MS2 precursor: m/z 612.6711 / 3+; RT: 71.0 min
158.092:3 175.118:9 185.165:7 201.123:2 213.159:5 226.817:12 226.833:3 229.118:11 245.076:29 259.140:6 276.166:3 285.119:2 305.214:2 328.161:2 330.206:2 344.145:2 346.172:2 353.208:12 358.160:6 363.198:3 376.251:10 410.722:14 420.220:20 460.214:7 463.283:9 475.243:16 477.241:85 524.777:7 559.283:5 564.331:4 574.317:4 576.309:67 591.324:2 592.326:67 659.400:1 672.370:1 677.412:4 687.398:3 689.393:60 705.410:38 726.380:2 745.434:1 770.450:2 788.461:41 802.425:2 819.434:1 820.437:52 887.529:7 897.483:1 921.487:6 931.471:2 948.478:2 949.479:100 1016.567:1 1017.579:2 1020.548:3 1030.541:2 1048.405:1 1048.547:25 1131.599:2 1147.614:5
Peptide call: [+304.2071]-ASEIDEVVLVGGSTR (secure, 99%)
Modifications: a TMTpro tag on the N-terminus
Chemical formula: C72[13C]7H135N19[15N]2O28
Bonds covered: 14 of 14
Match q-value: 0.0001
From protein: Chaperone protein DnaK (dnaK, Q6MNF8)
Location: 323-337
Neutral mass: 1834.991 Da
Interpreted peaks:
158.092 3 y1-NH3
175.118 9 y1
185.165 7 int(VL-CO)
201.123 2 int(ID-CO)
213.159 5 int(VL)
226.817 12 ?
226.833 3 ?
229.118 11 int(ID)
245.076 29 int(DE)
259.140 6 y2-NH3
276.166 3 y2
285.119 2 ?
305.214 2 tag ion
328.161 2 ?
330.206 2 ?
344.145 2 int(DEV)
346.172 2 y3-NH3
353.208 12 ?
358.160 6 int(EID)
363.198 3 y3
376.251 10 b1
410.722 14 ?
420.220 20 y4
460.214 7 y5-NH3
463.283 9 b2
475.243 16 ?
477.241 85 y5
524.777 7 ?
559.283 5 y6-NH3
564.331 4 a3
574.317 4 b3-H2O
576.309 67 y6
591.324 2 ?
592.326 67 b3
659.400 1 ?
672.370 1 y7-NH3
677.412 4 a4
687.398 3 b4-H2O
689.393 60 y7
705.410 38 b4
726.380 2 ?
745.434 1 ?
770.450 2 y8-H2O
788.461 41 y8
802.425 2 b5-H2O
819.434 1 ?
820.437 52 b5
887.529 7 y9
897.483 1 ?
921.487 6 a6
931.471 2 b6-H2O
948.478 2 ?
949.479 100 b6
1016.567 1 y10
1017.579 2 ?
1020.548 3 a7
1030.541 2 b7-H2O
1048.405 1 ?
1048.547 25 b7
1131.599 2 y11
1147.614 5 b8

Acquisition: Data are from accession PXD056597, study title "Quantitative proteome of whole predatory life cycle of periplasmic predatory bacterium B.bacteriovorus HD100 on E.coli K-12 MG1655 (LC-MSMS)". Taxon: Bdellovibrio bacteriovorus HD100. Experimental condition: strain: HD100 and K-12 MG1655; material: cell pellet; genotype: wild type; medium: Ca/HEPES buffer. Protein digestion was performed with trypsin. The instrument was Orbitrap Fusion Lumos.